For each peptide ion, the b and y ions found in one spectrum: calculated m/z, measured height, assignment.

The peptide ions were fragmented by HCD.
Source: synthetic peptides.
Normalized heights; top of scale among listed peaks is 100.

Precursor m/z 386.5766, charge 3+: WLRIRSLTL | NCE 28
132.102 72 y1
233.150 7 y2
363.232 9 b5^2+
406.748 23 b6^2+
429.780 14 y7^2+
463.290 49 b7^2+
486.322 72 y8^2+
513.814 100 b8^2+

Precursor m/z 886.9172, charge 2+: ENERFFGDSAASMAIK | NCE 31
147.113 96 y1
260.197 100 y2
331.234 18 y3
462.274 23 y4
549.307 21 y5
577.249 23 b10^2+
612.768 28 b11^2+
656.284 85 b12^2+
676.305 15 b5
721.804 19 b13^2+
757.322 21 b14^2+
778.413 47 y8
822.396 51 y15^2+
823.373 28 b6
995.422 89 b8
1153.491 24 b10
1224.528 26 b11
1311.560 63 b12
1442.600 25 b13
1513.638 99 b14
1626.722 30 b15

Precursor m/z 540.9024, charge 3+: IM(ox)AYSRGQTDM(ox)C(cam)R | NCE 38
175.119 26 y1
261.127 24 b2
332.164 6 b3
335.150 10 y2
482.185 29 y3
520.224 3 y8^2+
563.740 20 y9^2+
597.212 5 y4
645.272 44 y10^2+
680.790 100 y11^2+
698.260 9 y5
754.308 23 y12^2+
883.340 10 y7

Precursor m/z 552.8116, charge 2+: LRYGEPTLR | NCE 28
175.119 62 y1
270.192 21 b2
288.203 4 y2
358.690 4 b6^2+
409.214 4 b7^2+
433.256 4 b3
486.303 97 y4
490.277 3 b4
496.270 10 y8^2+
619.320 100 b5
672.367 25 y6
817.420 28 b7
835.431 97 y7
930.504 41 b8

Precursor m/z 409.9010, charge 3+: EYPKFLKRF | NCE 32
166.086 7 y1
225.645 1 y3^2+
282.187 3 y4^2+
293.113 1 b2
322.187 7 y2
355.721 8 y5^2+
419.769 31 y6^2+
450.282 27 y3
468.295 73 y7^2+
531.808 3 b8^2+
549.827 3 y8^2+
563.366 40 y4
710.435 100 y5
838.530 26 y6
935.583 1 y7

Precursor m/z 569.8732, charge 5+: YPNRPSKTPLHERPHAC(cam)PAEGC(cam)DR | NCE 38
175.119 45 y1
290.146 10 y2
402.669 26 y7^2+
450.177 12 y3
472.751 8 b8^2+
507.198 100 y4
558.634 6 b14^3+
604.320 16 b15^3+
627.999 20 b16^3+
634.621 8 y16^3+
636.241 95 y5
681.343 21 b17^3+
707.278 41 y6
777.830 10 y13^2+
804.331 88 y7
843.447 8 b7
846.360 32 y14^2+
902.902 6 y15^2+
951.428 23 y16^2+

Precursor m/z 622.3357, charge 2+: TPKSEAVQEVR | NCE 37
175.119 36 y1
199.108 10 b2
274.187 22 y2
403.230 9 y3
414.235 7 b4
531.289 7 y4
571.812 8 y10^2+
630.357 10 y5
701.394 25 y6
830.437 32 y7
917.469 100 y8
1045.564 33 y9

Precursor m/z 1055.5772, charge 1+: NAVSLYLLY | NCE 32
182.081 8 y1
186.087 62 b2
285.156 100 b3
295.165 22 y2
372.188 38 b4
485.272 30 b5
648.335 37 b6
761.419 14 b7

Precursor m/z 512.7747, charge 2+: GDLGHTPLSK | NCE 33
147.113 100 y1
173.056 13 b2
234.145 56 y2
341.698 23 y6^2+
370.208 24 y7^2+
426.751 49 y8^2+
444.282 50 y4
480.220 14 b5
545.329 26 y5
581.268 38 b6
682.388 34 y6
739.410 39 y7

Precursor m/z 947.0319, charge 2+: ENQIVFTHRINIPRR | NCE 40
175.119 100 y1
244.093 15 b2
372.151 57 b3
428.273 5 y3
485.235 15 b4
485.243 15 b8^2+
531.326 2 y8^2+
541.357 2 y4
563.294 2 b9^2+
584.304 4 b5
655.400 3 y5
676.857 4 b11^2+
768.484 3 y6
859.976 13 b14^2+
882.511 4 y14^2+
1125.580 4 b9
1352.707 6 b11
1465.791 3 b12
1718.945 2 b14

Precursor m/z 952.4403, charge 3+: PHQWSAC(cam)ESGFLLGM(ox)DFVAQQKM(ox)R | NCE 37
175.119 17 y1
235.119 100 b2
322.154 6 y2
363.178 27 b3
450.249 4 y3
498.703 3 b8^2+
512.274 6 y8^2+
549.257 9 b4
570.730 8 b10^2+
578.308 4 y4
636.289 6 b5
706.366 7 y5
707.326 11 b6
777.404 18 y6
867.357 4 b7
876.472 9 y7
1023.540 8 y8
1138.567 7 y9
1140.453 19 b10
1287.521 19 b11
1342.624 7 y11

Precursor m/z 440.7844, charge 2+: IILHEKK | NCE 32
147.113 42 y1
227.175 44 b2
275.208 23 y2
327.700 21 y5^2+
384.242 18 y6^2+
404.250 17 y3
541.309 47 y4
654.393 100 y5
767.477 26 y6

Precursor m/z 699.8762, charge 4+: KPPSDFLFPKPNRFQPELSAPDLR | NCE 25
226.155 25 b2
250.645 2 y4^2+
288.203 100 y2
499.269 2 y9^2+
500.283 4 y4
515.274 1 b9^2+
525.267 4 b5
547.290 1 y14^3+
600.658 2 b15^3+
622.339 15 y16^3+
658.352 6 y6
671.362 7 y17^3+
672.335 5 b6
676.023 6 b17^3+
713.718 5 b18^3+
742.728 2 b19^3+
758.079 6 y19^3+
766.407 7 b20^3+
771.436 3 y7
785.419 10 b7
796.422 1 y20^3+
820.431 24 y14^2+
825.432 3 y21^3+
837.101 43 b22^3+
857.783 46 y22^3+
884.479 2 y15^2+
890.134 37 y23^3+
900.479 2 y8
900.483 2 b15^2+
932.488 13 b8
933.005 17 y16^2+
997.531 2 y9
1006.539 3 y17^2+

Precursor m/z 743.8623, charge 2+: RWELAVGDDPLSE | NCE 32
148.060 13 y1
235.092 46 y2
343.188 1 b2
348.177 1 y3
378.214 2 b6^2+
406.724 1 b7^2+
445.229 21 y4
464.238 1 b8^2+
472.230 6 b3
521.751 4 b9^2+
560.256 2 y5
570.278 18 b10^2+
585.314 6 b4
656.352 25 b5
670.336 2 b12^2+
732.305 2 y7
755.420 39 b6
812.441 4 b7
831.373 2 y8
927.468 17 b8
1042.495 100 b9
1139.548 3 b10
1252.632 26 b11
1339.664 1 b12